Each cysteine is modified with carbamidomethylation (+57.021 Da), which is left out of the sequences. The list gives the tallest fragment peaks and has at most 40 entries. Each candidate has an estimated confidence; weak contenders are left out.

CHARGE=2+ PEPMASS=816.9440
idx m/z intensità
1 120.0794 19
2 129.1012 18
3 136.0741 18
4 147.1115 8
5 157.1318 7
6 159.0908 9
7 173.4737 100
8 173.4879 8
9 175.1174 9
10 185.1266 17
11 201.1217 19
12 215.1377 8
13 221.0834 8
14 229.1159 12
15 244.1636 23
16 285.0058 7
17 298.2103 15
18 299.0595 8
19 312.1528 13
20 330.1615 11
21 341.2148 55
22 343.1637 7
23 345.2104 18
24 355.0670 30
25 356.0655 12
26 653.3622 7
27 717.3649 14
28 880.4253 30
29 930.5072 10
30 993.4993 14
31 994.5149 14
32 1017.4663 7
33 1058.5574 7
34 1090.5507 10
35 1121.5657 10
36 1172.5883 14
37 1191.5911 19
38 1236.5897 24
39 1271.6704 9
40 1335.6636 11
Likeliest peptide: LAIVDQLYGM[Oxidation]QPLR
Conf.: very high
Close rivals: none
Molecular formula: C73H121N19O21S
Theoretical neutral mass: 1631.8705 Da
Precursor error: +1.8 ppm
Intensity explained: 29%
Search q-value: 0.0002
Neutral mass: 1631.873 Da
Order not fixed by the main ion series: L1-A2, G9-L13
Peaks accounted for:
  136.0741 Imm-Y
  157.1318 a2+
  175.1174 y1+
  185.1266 b2+
  298.2103 b3+
  653.3622 y6-CH4SO+
  717.3649 y6+
  880.4253 y7+
  993.4993 y8+
  1121.5657 y9+
  1172.5883 y10-CH4SO+
  1236.5897 y10+
  1335.6636 y11+
Likely interfering peptide: DLTLTCNALSSLPTK (2+), giving y1+ 147.1115, b2+ 229.1159, b3+ 330.1615, y3+ 345.2104, y10+ 1090.5507, y11+ 1191.5911

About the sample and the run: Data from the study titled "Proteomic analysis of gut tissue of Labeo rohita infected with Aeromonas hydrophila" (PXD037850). Taxonomy: Labeo rohita. Proteomic comparison of intestine tissue of Labeo rohita (rohu) infected with Aeromonas hydrophila versus PBS-injected controls, sampled 48 hours after challenge. Label-free discovery proteomics on four pooled samples per group, with targeted SRM validation. Sample details: material: intestine tissue; treatment: vehicle (PBS injection); time: 48 hours post infection. The protein sample was treated with trypsin for digestion. Tandem mass spectra were obtained on Orbitrap Fusion by means of HCD fragmentation.